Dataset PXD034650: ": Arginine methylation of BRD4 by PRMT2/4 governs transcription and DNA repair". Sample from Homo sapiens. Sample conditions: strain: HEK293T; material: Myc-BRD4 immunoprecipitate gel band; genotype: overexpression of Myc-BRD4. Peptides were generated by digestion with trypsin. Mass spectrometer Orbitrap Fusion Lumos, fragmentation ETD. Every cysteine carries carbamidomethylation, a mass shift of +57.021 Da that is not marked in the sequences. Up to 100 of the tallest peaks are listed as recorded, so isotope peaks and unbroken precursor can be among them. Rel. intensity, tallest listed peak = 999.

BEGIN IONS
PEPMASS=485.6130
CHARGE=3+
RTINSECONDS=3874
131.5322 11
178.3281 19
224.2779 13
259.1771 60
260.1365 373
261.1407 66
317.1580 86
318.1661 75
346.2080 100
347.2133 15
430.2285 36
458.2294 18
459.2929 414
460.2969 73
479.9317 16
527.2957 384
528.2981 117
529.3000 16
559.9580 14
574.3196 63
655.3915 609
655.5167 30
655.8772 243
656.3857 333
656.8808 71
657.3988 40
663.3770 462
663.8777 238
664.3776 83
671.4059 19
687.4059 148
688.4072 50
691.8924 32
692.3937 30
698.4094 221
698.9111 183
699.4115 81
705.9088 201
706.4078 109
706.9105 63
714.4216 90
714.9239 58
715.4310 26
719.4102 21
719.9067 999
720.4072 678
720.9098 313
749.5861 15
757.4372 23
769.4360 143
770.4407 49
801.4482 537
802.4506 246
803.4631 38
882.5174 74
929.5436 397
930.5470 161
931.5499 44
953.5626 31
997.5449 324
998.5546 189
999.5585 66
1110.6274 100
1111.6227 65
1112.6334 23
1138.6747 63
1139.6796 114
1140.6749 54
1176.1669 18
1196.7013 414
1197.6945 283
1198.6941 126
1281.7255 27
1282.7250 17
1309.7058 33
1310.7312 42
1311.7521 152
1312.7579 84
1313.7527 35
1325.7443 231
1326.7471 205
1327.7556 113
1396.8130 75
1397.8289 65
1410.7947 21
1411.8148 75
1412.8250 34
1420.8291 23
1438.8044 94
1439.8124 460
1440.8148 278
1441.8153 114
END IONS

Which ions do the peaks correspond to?
259.1771 c2 | 260.1365 z2 | 261.1407 z2 13C | 317.1580 z3 | 318.1661 z3+H | 346.2080 c3 | 347.2133 c3 13C | 430.2285 y4 | 459.2929 c4 | 460.2969 c4 13C | 527.2957 z5 | 528.2981 z5 13C | 529.3000 z5 13C2 | 574.3196 c5 | 655.3915 z6 | 655.8772 z12++ | 663.3770 c12++ | 663.8777 c12++ 13C | 664.3776 c12++ 13C2 | 671.4059 y6 | 687.4059 c6 | 688.4072 c6 13C | 769.4360 z7 | 770.4407 z7+H | 801.4482 c7 | 802.4506 c7 13C | 882.5174 z8 | 929.5436 c8 | 930.5470 c8 13C | 931.5499 c8 13C2 | 997.5449 z9 | 998.5546 z9+H | 999.5585 z9+H 13C | 1110.6274 z10 | 1111.6227 z10 13C | 1112.6334 z10 13C2 | 1138.6747 c10-H | 1139.6796 c10 | 1140.6749 c10 13C | 1196.7013 c11 | 1197.6945 c11 13C | 1198.6941 c11 13C2 | 1311.7521 z12+H | 1312.7579 z12+H 13C | 1313.7527 z12+H 13C2 | 1325.7443 c12 | 1326.7471 c12 13C | 1327.7556 c12 13C2

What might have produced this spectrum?
QLSLDINKLPGEK - 99%

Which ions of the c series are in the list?
c2, c3, c4, c5, c6, c7, c8, c10, c11 and c12.

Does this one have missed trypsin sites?
The count is 1, after K8.